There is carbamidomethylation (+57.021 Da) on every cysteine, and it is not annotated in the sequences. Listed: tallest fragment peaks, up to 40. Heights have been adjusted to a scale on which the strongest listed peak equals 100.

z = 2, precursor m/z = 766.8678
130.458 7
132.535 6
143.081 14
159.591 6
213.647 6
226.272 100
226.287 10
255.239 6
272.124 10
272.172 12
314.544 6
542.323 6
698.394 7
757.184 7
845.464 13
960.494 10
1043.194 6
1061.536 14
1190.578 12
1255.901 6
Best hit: AAEAETDFNAAAVPR
Match confidence: very strong, 99%
Modified residues: none
Bond coverage: 8 of 14
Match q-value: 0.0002
Protein: SAM domain-containing protein (CHLRE_10g419950v5, A0A2K3D937)
Location: 107-121
Organism: Chlamydomonas reinhardtii
Observed mass: 1531.721 Da
Assignments: 143.081 -> b2; 272.124 -> b3; 272.172 -> y2; 698.394 -> y7; 845.464 -> y8; 960.494 -> y9; 1061.536 -> y10; 1190.578 -> y11

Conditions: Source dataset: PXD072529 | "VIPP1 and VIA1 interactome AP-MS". The study's record names Synechocystis sp. PCC 6803 and Chlamydomonas reinhardtii. Conditions of this sample: extract: co-immunoprecipitation eluate, in-gel trypsin digest. The digest was prepared with trypsin. Peptide fragmentation: HCD.